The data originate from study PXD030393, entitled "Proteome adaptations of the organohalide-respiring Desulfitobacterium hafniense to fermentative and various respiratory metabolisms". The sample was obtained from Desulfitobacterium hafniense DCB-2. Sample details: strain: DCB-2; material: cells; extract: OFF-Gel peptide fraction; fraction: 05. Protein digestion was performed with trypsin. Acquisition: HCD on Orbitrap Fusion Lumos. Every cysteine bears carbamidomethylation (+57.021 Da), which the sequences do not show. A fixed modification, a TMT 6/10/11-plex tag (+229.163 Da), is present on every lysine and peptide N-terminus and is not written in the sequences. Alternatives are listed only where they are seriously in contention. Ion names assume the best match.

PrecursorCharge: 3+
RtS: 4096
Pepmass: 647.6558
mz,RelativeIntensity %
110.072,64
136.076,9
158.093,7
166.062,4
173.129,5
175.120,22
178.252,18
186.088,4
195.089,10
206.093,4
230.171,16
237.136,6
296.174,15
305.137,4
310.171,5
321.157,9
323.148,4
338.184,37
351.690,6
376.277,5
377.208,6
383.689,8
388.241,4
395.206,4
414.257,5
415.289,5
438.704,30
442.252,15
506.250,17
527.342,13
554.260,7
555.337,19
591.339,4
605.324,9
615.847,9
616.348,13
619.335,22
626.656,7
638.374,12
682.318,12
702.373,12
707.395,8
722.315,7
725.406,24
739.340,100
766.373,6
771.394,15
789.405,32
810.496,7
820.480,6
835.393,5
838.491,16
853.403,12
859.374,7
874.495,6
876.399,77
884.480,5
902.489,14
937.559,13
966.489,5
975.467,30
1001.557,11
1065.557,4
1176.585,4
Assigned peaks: imm(H) 110.072; imm(Y) 136.076; y(1)-NH3 158.093; y(1) 175.120; internal GQ 186.088; internal HG 195.089; cleaved tag 230.171; internal VH 237.136; y(2)-NH3 321.157; internal HGQ 323.148; y(2) 338.184; b(1) 377.208; y(7)++ 438.704; b(2)-CH4SO 442.252; b(2) 506.250; y(4) 554.260; b(3)-CH4SO 555.337; a(3) 591.339; b(3) 619.335; y(5) 682.318; b(4)-CH4SO 702.373; y(6)-NH3 722.315; y(6) 739.340; b(4) 766.373; b(5)-CH4SO 789.405; b(5)-H2O 835.393; b(5) 853.403; y(7)-NH3 859.374; y(7) 876.399; b(6)-CH4SO 902.489; b(6) 966.489; y(8) 975.467; b(7)-CH4SO 1001.557; b(7) 1065.557
Top candidate: M[Oxidation]EIM[Oxidation]SIVHGQSEYR
Conf.: secure
PTMs: oxidation on M1 and oxidation on M4
Precursor mass error: +6.2 ppm
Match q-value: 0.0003
From protein: Uncharacterized protein (Dhaf_4679, B8FXS5)
Position in protein: 7-20
Taxon: Desulfitobacterium hafniense
Measured neutral mass: 1939.946 Da
Stretches of unproven order: S11-E12